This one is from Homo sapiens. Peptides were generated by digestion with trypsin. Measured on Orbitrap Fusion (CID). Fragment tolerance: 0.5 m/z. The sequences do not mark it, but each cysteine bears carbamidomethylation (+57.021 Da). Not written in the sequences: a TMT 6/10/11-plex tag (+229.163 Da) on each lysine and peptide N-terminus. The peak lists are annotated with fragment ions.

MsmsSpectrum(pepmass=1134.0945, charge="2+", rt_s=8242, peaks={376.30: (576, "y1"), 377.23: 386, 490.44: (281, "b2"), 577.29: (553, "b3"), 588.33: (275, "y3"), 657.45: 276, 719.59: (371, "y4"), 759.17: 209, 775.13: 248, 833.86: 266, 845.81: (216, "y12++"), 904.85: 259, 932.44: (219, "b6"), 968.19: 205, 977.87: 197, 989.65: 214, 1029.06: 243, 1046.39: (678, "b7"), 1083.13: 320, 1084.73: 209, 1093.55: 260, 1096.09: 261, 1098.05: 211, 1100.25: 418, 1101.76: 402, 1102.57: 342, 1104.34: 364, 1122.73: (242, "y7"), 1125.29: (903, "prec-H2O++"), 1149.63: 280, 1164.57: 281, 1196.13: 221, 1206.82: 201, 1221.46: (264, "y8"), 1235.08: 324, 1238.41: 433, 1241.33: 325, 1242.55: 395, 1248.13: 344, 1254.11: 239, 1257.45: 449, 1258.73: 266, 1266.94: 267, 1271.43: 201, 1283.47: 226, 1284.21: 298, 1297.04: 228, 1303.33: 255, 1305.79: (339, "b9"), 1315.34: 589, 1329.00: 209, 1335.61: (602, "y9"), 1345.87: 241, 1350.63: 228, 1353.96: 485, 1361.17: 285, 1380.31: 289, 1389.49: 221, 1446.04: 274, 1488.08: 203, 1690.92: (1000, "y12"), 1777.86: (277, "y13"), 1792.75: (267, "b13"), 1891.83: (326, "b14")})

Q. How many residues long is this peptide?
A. The peptide is 15 residues long.

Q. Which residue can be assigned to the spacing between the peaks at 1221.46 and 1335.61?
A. Peak-to-peak difference 114.15; matches asparagine (N), residue mass 114.04.

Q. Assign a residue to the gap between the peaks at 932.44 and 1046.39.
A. Gap 113.95: asparagine (N), residue mass 114.04.

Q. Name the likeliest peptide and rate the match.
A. FLSPEENVCNEMLVK
Confidence: 0.99